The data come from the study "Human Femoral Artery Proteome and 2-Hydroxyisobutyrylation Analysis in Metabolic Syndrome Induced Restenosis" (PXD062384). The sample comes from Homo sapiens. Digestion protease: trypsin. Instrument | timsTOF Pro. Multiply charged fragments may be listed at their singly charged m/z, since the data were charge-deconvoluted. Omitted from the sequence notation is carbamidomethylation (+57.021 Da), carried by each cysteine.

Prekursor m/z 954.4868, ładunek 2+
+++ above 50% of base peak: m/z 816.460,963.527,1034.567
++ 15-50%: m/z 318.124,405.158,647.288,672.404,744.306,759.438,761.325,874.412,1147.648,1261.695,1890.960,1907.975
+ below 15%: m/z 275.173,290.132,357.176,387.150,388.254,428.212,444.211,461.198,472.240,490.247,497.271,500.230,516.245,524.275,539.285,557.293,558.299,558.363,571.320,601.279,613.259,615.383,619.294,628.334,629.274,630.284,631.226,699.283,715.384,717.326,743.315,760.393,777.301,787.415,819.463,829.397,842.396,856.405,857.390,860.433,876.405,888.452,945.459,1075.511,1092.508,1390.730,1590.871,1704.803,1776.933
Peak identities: y2 = 275.17; a2 = 290.13; b2 = 318.12; int IEN = 357.18; b3-18 = 387.15; y3 = 388.25; b3 = 405.16; int ENIA = 428.21; int SIEN = 444.21; b4-18 = 500.23; int WSIE = 516.25; y5 = 558.36; y6 = 615.38; a5 = 619.29; b5-18 = 629.27; b5 = 647.29; y7 = 672.40; b6-18 = 743.32; b6-17 = 744.31; y8 = 759.44; b6 = 761.33; y16-17^2 = 787.42; y9 = 816.46; b7-18 = 856.41; b7-17 = 857.39; b7 = 874.41; b8 = 945.46; y10 = 963.53; y11 = 1034.57; b9 = 1092.51; y12 = 1147.65; y13 = 1261.70; y14 = 1390.73; y16 = 1590.87; y17 = 1776.93; precursor = 1907.98
Proposed sequence: MWSIENIAFGSGGGLLQK - 99%
Modifications: none
Theoretical neutral mass: 1906.9611 Da
Bond coverage: 15 of 17
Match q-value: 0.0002
Source protein: Nicotinamide phosphoribosyltransferase (NAMPT, P43490)
Residues: 372-389
Organism: Homo sapiens
Measured neutral mass: 1906.959 Da
Residues whose order the peaks leave open: G14-L15, Q17-K18